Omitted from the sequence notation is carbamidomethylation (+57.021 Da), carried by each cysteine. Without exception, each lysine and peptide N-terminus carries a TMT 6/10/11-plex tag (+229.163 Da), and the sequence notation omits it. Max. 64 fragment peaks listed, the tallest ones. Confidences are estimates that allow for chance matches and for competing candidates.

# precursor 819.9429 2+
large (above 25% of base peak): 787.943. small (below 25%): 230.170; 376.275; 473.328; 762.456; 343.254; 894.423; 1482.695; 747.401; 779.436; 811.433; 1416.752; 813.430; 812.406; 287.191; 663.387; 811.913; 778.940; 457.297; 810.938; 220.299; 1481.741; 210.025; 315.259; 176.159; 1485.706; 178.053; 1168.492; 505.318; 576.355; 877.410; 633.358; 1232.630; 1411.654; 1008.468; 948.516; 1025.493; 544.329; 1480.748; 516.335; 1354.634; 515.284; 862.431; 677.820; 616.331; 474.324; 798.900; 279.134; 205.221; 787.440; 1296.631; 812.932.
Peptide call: LNSM[+15.9949]ADVSAEK (0.99)
Elemental formula: C63[13C]8H121N15[15N]2O24S
Precursor mass error: +0.7 ppm
Bond coverage: 9 of 10
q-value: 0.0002
Fragment annotation: 230.170 [tag ion] | 315.259 [a(1)] | 343.254 [b(1)] | 376.275 [y(1)] | 457.297 [b(2)] | 505.318 [y(2)] | 516.335 [a(3)] | 544.329 [b(3)] | 576.355 [y(3)] | 663.387 [y(4)] | 762.456 [y(5)] | 787.943 [precursor-CH4SO(2+)] | 810.938 [precursor-H2O(2+)] | 811.433 [precursor-NH3(2+)] | 813.430 [b(6)-CH4SO] | 948.516 [y(7)] | 1232.630 [y(10)-CH4SO] | 1296.631 [y(10)]

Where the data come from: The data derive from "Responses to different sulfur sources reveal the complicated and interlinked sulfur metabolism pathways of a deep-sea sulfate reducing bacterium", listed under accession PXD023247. The biological material was derived from Oceanidesulfovibrio marinus. Experimental condition: run type: fraction series; strain: CS1; material: cells. Digested with trypsin. Fragmentation was carried out by HCD, with Q Exactive Plus as the instrument.